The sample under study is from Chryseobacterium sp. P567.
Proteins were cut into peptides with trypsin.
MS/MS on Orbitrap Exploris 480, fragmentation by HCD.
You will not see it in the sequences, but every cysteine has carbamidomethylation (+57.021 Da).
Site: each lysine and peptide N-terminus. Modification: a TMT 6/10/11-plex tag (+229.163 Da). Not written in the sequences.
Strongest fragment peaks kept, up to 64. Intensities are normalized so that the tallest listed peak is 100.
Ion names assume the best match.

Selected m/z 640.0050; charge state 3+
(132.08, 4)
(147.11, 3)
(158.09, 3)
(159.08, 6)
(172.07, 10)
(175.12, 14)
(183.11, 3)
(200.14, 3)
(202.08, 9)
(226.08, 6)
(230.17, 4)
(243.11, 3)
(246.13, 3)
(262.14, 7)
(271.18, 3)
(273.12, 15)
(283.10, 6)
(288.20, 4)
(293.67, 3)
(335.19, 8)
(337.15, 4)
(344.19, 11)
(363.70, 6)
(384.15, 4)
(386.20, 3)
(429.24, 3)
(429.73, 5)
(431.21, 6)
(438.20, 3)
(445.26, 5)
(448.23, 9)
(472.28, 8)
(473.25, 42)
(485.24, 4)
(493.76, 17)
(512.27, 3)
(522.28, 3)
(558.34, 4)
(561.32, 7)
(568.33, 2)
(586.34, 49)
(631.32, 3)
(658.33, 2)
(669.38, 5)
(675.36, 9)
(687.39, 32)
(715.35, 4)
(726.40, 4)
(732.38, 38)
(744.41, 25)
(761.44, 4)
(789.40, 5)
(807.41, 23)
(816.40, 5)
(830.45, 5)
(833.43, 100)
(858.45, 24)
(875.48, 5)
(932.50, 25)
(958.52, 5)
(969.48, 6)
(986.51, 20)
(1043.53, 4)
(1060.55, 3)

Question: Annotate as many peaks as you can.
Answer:
- y1 +R, 175.12
- y2 +I, 288.20
- y3 +C, 448.23
- y4 +L, 561.32
- y5 +N, 675.36
- y6 +G, 732.38
- y7 +T, 833.43
- y8 +V, 932.50
- y9 +Q, 1060.55
- b2 +NE, 473.25
- b3 +I, 586.34
- b4 +T, 687.39
- b5 +G, 744.41
- b6 +N, 858.45
- b7 +Q, 986.51
- y1-NH3, 158.09
- y2-NH3, 271.18
- y3-NH3, 431.21
- y5-NH3, 658.33
- y6-NH3, 715.35
- y7-NH3, 816.40
- y9-NH3, 1043.53
- b3-H2O, 568.33
- b4-H2O, 669.38
- b5-H2O, 726.40
- b7-NH3, 969.48
- a2, 445.26
- a3, 558.34
- a6, 830.45
- a7, 958.52
- internal TG, 159.08
- internal GN, 172.07
- internal NQ, 243.11
- internal TGN, 273.12
- internal ITGN, 386.20
- intact tag, 230.17

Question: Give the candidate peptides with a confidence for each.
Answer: NEITGNQVTGNLCIR (confidence 99%)

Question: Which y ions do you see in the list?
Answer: y1, y2, y3, y4, y5, y6, y7, y8 and y9.

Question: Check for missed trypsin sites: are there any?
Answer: None.

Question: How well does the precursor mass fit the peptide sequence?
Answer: The deviation from the calculated m/z of 640.0053 is -0.5 ppm.